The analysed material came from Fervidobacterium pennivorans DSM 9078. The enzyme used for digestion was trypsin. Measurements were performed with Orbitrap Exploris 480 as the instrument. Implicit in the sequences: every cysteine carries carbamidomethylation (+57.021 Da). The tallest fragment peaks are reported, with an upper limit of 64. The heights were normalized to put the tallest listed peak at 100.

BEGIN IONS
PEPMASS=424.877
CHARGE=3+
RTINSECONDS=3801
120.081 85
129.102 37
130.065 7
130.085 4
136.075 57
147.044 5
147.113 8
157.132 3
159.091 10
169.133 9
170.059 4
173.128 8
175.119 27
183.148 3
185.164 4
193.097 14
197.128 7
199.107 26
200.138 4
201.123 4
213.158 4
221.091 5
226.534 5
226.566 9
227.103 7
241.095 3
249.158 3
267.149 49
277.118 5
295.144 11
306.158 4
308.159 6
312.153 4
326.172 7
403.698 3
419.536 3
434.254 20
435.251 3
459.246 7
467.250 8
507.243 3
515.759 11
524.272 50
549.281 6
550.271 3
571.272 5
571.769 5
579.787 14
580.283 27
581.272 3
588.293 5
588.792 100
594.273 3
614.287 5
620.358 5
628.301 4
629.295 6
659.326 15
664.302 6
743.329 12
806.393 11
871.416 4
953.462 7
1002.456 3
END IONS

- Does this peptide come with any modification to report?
  No modifications to list.

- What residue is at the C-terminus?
  R, that is, arginine.

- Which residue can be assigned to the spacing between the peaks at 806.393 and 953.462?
  Difference 147.069, in line with phenylalanine (F) (residue mass 147.068).

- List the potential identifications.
  - YGVFFAEHFR (confidence 0.99)

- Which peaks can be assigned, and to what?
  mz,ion
120.081,imm(F)
136.075,imm(Y)
175.119,y1
659.326,y5
193.097,a2
806.393,y6
953.462,y7
459.246,y3
221.091,b2
588.293,y4
403.698,y6 2+

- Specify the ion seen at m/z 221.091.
  The ion b2 gives the peak at m/z 221.091; it corresponds to the first 2 residues (YG), charge 1+.

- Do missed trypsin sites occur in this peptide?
  No, none.

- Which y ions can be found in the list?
  y1, y3, y4, y5, y6 and y7.